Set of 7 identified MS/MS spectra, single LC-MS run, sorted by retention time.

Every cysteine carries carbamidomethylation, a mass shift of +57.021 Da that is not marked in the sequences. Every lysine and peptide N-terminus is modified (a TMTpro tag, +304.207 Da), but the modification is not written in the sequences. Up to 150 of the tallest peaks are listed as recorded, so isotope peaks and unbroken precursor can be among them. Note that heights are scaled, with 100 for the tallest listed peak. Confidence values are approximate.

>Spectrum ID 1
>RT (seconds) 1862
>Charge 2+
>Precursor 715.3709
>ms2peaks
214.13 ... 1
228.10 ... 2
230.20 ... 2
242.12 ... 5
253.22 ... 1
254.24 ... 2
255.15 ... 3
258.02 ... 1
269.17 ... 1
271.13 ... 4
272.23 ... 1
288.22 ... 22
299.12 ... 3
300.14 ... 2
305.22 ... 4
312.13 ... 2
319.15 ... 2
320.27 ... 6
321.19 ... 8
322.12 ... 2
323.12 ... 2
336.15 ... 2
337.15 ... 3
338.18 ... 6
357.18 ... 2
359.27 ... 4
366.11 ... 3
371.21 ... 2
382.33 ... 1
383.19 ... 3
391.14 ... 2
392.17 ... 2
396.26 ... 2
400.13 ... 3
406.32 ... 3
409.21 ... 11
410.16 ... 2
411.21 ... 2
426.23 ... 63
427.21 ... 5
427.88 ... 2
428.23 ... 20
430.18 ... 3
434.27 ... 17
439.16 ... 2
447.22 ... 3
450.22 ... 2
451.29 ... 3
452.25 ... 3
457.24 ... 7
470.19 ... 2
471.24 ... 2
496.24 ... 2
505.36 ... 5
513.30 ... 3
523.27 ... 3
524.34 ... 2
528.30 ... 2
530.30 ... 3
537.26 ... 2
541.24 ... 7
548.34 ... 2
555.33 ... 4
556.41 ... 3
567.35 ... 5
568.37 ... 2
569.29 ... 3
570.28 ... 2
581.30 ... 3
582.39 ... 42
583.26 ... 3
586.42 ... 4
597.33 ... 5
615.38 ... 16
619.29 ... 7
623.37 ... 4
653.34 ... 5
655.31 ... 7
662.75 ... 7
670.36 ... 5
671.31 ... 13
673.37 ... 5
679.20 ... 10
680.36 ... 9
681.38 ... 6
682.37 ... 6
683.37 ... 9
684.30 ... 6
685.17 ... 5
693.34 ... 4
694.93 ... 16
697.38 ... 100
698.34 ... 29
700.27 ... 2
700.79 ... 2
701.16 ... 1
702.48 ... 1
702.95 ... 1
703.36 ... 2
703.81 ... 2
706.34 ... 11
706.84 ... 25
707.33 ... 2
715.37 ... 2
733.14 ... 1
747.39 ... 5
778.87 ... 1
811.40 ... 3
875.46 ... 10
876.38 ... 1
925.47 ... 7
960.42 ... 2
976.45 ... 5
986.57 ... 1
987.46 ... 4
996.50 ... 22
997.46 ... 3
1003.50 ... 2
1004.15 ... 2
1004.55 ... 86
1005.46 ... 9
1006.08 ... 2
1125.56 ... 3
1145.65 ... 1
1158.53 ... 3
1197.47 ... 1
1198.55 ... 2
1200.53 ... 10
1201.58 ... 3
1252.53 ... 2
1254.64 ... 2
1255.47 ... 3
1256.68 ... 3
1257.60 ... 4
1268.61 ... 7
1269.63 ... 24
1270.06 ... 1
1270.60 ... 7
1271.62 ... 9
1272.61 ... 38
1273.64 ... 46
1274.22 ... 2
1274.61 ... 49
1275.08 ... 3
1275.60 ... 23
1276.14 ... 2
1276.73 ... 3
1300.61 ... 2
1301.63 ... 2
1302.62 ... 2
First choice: EANQQEPGPR (prob. 99%)
Bonds covered: 7 of 9 | Order not fixed by the main ion series: P7-G8, P9-R10
Interpreted peaks:
255.15: y2-NH3
312.13: y3-NH3
409.21: y4-NH3
410.16: y4-NH3 iso1
426.23: y4
427.21: y4 iso1
434.27: b1
505.36: b2
537.26: y5-H2O
555.33: y5
619.29: b3
683.37: y6
706.34: p-H2O++
747.39: b4
811.40: y7
875.46: b5
876.38: b5 iso1
925.47: y8
987.46: b6-NH3
996.50: y9
997.46: y9 iso1
1004.55: b6
1005.46: b6 iso1
1158.53: b8

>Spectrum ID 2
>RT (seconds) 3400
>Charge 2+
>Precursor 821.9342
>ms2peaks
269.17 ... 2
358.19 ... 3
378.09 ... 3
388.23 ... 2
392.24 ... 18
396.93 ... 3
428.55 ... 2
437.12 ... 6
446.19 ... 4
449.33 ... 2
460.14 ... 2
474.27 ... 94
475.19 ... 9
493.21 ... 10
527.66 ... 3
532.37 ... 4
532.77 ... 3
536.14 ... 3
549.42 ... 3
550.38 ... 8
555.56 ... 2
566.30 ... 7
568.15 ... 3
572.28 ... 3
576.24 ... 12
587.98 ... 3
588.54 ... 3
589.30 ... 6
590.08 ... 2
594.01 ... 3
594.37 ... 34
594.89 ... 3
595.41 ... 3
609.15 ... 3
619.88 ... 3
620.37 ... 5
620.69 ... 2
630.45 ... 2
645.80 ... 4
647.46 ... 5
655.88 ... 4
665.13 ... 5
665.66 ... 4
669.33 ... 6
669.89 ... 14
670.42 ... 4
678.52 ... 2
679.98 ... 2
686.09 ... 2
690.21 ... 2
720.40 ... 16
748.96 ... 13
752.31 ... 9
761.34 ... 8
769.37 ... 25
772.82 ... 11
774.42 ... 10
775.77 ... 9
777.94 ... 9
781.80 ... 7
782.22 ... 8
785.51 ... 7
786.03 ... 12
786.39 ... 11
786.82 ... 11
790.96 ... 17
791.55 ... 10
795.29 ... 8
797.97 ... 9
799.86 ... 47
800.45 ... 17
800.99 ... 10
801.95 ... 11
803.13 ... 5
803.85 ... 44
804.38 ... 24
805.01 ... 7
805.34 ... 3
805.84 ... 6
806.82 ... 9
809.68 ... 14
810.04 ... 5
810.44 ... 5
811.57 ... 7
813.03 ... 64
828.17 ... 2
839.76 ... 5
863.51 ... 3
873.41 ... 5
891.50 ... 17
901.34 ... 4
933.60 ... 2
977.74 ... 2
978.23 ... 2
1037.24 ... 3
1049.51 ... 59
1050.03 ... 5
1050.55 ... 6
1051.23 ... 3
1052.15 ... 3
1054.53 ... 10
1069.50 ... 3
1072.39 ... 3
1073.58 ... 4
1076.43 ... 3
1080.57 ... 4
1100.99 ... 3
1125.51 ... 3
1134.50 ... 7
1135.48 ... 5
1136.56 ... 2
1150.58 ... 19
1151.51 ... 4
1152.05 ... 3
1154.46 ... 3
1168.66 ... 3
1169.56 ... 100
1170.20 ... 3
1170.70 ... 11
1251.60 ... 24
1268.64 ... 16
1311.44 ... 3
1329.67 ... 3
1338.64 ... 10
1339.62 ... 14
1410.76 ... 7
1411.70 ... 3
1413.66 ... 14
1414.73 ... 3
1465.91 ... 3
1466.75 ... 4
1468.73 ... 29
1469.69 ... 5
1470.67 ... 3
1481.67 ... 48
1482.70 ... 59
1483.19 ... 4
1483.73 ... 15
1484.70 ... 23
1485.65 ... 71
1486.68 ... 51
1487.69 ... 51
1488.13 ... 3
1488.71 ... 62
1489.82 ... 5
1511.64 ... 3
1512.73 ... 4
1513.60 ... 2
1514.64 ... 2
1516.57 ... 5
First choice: STTPTVYDVAER (prob. 99%)
Bonds covered: 9 of 11 | Order not fixed by the main ion series: P4-V6
Interpreted peaks:
358.19: y3-NH3
392.24: b1
474.27: y4
493.21: b2
566.30: a3
572.28: y5-NH3
576.24: b3-H2O or y10++
589.30: y5
594.37: b3
752.31: y6
774.42: b5-H2O
813.03: p-H2O++
863.51: a6
873.41: b6-H2O
891.50: b6
1049.51: y9
1054.53: b7
1150.58: y10
1169.56: b8
1251.60: y11
1268.64: b9
1339.62: b10
1468.73: b11
1469.69: b11 iso1

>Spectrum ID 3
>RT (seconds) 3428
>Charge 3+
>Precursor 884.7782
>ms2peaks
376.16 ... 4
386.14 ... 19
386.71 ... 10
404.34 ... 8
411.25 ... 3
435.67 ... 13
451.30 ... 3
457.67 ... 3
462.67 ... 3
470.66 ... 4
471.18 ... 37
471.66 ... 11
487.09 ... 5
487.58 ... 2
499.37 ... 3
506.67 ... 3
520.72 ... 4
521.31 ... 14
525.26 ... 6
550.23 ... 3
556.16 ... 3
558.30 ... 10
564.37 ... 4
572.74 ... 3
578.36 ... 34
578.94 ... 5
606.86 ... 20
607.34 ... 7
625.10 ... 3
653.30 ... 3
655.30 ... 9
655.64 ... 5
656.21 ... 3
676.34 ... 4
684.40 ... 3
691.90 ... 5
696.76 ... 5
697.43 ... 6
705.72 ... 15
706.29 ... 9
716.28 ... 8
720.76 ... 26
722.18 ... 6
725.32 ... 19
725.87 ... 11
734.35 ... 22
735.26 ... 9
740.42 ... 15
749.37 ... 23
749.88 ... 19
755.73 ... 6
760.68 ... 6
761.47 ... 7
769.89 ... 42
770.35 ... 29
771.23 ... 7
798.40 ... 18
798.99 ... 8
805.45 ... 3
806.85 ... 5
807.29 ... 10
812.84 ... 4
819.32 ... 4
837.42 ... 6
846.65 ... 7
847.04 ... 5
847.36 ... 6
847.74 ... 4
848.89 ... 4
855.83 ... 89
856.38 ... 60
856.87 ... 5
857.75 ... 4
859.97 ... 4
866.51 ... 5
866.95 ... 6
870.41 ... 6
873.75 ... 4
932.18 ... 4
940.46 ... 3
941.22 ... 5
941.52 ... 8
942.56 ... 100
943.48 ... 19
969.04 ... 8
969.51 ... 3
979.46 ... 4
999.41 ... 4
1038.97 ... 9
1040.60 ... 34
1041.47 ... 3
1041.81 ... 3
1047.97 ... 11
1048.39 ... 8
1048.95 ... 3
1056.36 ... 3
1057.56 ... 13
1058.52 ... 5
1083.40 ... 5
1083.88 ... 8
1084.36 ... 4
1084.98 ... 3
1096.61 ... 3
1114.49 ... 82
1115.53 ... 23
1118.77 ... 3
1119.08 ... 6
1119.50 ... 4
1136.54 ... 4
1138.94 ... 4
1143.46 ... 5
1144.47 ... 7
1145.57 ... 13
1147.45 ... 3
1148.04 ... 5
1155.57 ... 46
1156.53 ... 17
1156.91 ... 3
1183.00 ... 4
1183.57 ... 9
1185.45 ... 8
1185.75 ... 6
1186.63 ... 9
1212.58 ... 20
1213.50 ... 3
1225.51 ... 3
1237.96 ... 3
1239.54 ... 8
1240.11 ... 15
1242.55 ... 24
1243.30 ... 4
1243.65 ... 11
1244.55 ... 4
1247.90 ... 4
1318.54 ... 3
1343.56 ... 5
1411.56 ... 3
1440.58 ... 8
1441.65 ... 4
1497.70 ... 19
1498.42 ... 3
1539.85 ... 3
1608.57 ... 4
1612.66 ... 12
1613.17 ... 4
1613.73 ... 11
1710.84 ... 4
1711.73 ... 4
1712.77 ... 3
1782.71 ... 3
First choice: VHDDVAVDGPTGAGDPESAAAGAIR (prob. 99%)
Bonds covered: 18 of 24 | Order not fixed by the main ion series: H2-D4, P16-E17, S18-A19, G22-A23
Interpreted peaks:
386.14: b4++
404.34: b1
435.67: b5++
471.18: b6++
558.30: y6
578.36: b8++
606.86: b9++
655.30: b10++
716.28: y8
720.76: y16++
725.32: b12-H2O++
734.35: b12++
740.42: y17-H2O++
749.37: y17++
769.89: b13++
807.29: y18++
855.83: b15++
870.41: b5
942.56: y10
943.48: y10 iso1
969.04: b17++
1038.97: b19-H2O++
1040.60: b7
1041.47: b7 iso1
1057.56: y11
1058.52: y11 iso1
1114.49: y12
1115.53: y12 iso1
1119.08: b21++
1155.57: b8
1156.53: b8 iso1
1183.00: b23++
1185.45: y13
1212.58: b9
1213.50: b9 iso1
1240.11: b24++
1242.55: y14
1343.56: y15
1497.70: y17
1612.66: y18
1710.84: b15

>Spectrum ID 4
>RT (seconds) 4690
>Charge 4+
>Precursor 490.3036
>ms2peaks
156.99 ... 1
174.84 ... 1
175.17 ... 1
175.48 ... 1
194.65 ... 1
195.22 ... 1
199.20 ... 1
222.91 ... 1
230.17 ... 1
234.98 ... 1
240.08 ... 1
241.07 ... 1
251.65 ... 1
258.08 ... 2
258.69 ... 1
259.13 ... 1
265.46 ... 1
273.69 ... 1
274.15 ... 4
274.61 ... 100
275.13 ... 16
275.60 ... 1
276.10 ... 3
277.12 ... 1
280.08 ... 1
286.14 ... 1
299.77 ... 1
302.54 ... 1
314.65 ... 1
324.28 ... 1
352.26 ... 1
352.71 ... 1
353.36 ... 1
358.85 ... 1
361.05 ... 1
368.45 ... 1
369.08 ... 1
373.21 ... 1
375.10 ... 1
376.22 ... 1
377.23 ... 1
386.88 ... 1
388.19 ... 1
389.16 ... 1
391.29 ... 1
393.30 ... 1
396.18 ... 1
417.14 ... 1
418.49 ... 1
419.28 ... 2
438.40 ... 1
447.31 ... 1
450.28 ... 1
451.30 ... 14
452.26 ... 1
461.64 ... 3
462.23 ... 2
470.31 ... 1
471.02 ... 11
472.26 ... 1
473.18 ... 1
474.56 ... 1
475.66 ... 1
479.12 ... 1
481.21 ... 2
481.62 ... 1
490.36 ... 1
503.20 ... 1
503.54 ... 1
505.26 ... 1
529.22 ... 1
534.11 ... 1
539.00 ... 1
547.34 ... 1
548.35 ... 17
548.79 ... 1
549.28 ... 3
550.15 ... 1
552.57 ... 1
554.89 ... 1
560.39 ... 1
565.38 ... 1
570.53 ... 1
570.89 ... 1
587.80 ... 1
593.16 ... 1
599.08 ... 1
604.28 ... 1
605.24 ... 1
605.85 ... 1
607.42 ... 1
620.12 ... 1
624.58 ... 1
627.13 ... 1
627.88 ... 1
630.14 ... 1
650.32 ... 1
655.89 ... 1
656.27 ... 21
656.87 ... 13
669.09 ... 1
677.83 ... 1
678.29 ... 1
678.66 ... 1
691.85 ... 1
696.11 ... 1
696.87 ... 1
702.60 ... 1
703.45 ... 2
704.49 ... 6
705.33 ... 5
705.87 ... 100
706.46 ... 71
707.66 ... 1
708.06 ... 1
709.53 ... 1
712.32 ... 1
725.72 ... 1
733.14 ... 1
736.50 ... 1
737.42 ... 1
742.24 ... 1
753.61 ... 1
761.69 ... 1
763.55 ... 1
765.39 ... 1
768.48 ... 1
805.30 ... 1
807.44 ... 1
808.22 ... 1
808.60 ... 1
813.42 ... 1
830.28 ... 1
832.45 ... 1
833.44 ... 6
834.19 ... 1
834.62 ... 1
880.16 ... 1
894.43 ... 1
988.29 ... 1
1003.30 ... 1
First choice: SIVTLIHEGGVPK (prob. 99%)
Bonds covered: 4 of 12 | Order not fixed by the main ion series: S1-G9
Interpreted peaks:
274.61: y2++
451.30: y1
452.26: y1 iso1
548.35: y2
656.27: b10++
704.49: y4
705.87: b11++

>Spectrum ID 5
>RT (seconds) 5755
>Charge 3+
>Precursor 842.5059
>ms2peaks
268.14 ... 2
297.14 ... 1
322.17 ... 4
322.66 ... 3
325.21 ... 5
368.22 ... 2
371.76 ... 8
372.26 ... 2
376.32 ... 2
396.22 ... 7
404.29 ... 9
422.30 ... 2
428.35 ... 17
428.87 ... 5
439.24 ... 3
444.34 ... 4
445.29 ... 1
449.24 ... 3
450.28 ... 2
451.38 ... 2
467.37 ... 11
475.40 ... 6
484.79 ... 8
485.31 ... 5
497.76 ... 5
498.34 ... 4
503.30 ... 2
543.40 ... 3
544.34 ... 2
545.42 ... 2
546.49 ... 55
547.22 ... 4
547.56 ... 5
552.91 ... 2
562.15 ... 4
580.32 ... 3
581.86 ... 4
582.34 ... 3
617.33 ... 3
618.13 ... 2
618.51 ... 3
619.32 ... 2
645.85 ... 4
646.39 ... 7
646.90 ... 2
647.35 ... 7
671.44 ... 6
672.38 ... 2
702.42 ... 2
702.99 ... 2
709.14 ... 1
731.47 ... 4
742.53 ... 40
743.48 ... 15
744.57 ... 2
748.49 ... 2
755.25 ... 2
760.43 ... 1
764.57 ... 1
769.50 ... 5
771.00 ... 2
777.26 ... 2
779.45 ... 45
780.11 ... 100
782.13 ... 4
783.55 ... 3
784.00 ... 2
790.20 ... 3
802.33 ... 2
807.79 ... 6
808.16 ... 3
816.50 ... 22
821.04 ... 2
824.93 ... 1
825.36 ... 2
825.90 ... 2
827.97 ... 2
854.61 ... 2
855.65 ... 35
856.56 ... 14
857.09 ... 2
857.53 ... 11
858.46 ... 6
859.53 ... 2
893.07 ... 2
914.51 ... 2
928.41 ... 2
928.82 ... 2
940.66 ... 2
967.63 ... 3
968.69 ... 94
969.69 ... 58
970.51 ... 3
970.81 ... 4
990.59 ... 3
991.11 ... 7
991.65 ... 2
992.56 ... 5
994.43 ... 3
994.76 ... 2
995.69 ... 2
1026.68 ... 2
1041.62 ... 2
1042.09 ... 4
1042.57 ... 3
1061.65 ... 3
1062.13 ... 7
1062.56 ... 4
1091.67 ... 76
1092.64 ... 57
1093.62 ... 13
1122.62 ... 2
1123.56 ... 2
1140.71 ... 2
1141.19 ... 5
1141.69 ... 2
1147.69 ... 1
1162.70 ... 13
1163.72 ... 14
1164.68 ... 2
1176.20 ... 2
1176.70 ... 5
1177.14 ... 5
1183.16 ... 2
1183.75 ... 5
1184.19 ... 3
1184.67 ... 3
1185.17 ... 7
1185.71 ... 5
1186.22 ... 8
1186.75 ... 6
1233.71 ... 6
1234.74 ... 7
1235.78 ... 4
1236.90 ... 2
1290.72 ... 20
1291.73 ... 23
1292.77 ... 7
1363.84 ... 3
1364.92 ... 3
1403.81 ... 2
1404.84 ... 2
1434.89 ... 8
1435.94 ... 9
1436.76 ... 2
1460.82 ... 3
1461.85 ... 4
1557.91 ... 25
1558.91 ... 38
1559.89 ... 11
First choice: VAAPVLLPGLGAAPHWQVVVAR (prob. 99%)
Bonds covered: 17 of 21 | Order not fixed by the main ion series: P4-V5, P14-H15, V19-A21
Interpreted peaks:
371.76: b5++
404.29: b1
428.35: b6++
444.34: y4
445.29: y4 iso1
475.40: b2
543.40: y5
546.49: b3 or y9++
645.85: y12++
671.44: y6
672.38: y6 iso1
702.42: y13++
742.53: b5
743.48: b5 iso1
779.45: y15++
855.65: b6
856.56: b6 iso1
857.53: y7
858.46: y7 iso1
968.69: b7
969.69: b7 iso1
990.59: y19++
1041.62: b18++
1061.65: y21++
1091.67: y9
1092.64: y9 iso1
1162.70: y10
1176.20: b21++
1233.71: y11
1290.72: y12
1363.84: b12
1364.92: b12 iso1
1403.81: y13
1404.84: y13 iso1
1434.89: b13
1460.82: y14
1557.91: y15

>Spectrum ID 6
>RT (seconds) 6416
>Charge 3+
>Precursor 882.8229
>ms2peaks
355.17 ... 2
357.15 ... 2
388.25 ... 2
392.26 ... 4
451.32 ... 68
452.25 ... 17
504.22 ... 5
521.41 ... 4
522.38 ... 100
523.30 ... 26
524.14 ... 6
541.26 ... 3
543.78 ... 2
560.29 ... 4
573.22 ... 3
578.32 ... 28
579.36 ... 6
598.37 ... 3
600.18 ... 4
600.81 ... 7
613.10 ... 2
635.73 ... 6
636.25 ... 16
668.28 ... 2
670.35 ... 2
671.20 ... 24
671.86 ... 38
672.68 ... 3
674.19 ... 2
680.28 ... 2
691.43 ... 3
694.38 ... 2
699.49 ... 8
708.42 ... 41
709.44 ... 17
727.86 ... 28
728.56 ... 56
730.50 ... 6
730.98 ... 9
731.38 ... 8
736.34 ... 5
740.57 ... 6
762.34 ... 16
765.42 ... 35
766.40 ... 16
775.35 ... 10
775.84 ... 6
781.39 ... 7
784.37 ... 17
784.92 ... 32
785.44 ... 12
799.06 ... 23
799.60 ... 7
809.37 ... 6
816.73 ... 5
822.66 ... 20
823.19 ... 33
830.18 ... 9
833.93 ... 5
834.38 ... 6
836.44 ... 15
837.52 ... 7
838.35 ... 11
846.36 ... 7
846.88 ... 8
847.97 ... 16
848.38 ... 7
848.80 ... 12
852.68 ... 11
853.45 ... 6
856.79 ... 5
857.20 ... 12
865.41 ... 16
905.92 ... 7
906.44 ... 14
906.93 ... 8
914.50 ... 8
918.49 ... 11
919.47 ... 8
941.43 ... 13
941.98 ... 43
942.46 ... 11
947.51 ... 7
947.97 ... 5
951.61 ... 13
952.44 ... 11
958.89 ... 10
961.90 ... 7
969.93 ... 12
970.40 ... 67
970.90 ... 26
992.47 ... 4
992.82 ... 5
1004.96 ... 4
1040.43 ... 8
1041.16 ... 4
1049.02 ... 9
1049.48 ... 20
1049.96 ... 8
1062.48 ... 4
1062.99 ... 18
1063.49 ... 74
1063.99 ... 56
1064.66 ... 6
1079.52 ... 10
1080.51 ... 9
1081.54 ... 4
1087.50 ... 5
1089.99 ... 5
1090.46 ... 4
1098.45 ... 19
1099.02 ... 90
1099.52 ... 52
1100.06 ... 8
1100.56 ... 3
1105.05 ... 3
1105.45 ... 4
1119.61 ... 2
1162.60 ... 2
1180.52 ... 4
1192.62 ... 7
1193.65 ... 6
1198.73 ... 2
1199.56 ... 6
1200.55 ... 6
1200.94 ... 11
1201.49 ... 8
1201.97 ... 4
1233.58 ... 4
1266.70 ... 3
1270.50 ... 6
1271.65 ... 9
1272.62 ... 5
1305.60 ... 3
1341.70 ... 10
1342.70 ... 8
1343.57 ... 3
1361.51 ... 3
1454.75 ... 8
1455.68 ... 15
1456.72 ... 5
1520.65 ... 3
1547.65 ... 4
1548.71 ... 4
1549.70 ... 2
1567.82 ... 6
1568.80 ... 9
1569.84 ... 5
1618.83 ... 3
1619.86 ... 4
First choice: SWPDQPALAALLQDAGWAK (prob. 99%)
Bonds covered: 13 of 18 | Order not fixed by the main ion series: P3-Q5, P6-L8
Interpreted peaks:
392.26: b1
451.32: y1
452.25: y1 iso1
522.38: y2
523.30: y2 iso1
560.29: b2-H2O
578.32: b2
579.36: b2 iso1
691.43: y3-NH3
708.42: y3
709.44: y3 iso1
727.86: b11++
765.42: y4
766.40: y4 iso1
784.92: b12++
836.44: y5
837.52: y5 iso1
865.41: y14++
906.44: b14++
918.49: b5
919.47: b5 iso1
941.98: b15++
951.61: y6
970.40: b16++
1063.49: b17++
1079.52: y7
1080.51: y7 iso1
1099.02: b18++
1192.62: y8
1193.65: y8 iso1
1199.56: b8
1341.70: b10
1342.70: b10 iso1
1454.75: b11
1567.82: b12

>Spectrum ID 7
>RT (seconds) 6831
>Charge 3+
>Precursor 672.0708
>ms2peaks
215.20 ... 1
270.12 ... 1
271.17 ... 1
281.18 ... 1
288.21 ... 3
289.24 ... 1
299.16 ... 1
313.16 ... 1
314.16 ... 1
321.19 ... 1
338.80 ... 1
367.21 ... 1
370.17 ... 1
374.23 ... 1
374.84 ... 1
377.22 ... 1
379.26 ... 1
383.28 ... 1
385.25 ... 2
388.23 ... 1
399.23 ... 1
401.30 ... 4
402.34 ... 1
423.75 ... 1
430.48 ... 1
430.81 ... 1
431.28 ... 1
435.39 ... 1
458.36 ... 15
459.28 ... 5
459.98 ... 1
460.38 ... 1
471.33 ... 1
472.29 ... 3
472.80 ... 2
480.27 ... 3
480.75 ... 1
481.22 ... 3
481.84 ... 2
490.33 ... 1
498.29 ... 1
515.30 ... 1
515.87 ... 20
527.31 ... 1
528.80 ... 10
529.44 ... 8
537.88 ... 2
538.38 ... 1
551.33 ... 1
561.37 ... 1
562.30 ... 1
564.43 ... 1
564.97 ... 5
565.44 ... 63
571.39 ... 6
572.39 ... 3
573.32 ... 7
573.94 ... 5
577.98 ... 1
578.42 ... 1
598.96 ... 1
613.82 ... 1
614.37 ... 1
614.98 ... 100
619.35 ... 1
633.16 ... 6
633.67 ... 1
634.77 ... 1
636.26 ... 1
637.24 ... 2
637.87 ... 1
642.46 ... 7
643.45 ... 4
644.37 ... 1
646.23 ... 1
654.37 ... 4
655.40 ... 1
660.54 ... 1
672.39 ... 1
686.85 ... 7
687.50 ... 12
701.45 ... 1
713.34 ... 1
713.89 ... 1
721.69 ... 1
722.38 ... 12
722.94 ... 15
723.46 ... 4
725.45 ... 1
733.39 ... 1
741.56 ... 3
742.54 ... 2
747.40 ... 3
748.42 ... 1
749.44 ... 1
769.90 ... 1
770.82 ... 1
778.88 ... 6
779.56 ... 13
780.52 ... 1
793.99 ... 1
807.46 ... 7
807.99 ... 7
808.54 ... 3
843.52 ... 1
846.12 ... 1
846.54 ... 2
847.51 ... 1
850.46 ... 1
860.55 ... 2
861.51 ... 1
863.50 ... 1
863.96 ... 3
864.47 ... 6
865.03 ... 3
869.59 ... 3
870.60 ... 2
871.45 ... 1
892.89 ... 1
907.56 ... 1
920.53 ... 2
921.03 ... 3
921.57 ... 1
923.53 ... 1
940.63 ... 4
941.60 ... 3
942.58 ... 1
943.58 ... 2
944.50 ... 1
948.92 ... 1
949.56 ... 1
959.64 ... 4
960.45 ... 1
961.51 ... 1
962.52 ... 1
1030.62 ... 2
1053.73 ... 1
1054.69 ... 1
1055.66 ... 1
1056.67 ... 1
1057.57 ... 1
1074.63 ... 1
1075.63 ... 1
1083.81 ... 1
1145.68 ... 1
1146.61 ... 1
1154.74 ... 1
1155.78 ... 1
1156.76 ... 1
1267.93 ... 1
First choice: NAADALTIAQVALGLLR (prob. 90%)
Bonds covered: 10 of 16 | Order not fixed by the main ion series: N1-A5, L6-I8
Interpreted peaks:
288.21: y2
401.30: y3
402.34: y3 iso1
458.36: y4
459.28: y4 iso1
472.29: b2-H2O
528.80: b8-H2O++
537.88: b8++
571.39: y5
572.39: y5 iso1
573.32: b9++
642.46: y6
643.45: y6 iso1
686.85: b11++
722.38: b12++
741.56: y7
742.54: y7 iso1
747.40: b5
748.42: b5 iso1
778.88: b13++
807.46: b14++
863.96: b15++
869.59: y8
920.53: b16++
940.63: y9
941.60: y9 iso1

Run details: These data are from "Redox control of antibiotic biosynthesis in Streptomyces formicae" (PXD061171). Material from Streptomyces formicae was analysed. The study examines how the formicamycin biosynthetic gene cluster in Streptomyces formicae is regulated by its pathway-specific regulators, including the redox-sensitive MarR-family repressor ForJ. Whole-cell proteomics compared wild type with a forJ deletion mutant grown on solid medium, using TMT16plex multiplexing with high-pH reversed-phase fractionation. Experimental condition: material: whole-cell biomass; medium: SFM agar; time: 5 days growth. Digestion of the proteins employed trypsin. Recorded with CID fragmentation (instrument: Orbitrap Eclipse). Fragment tolerance: 0.5 m/z.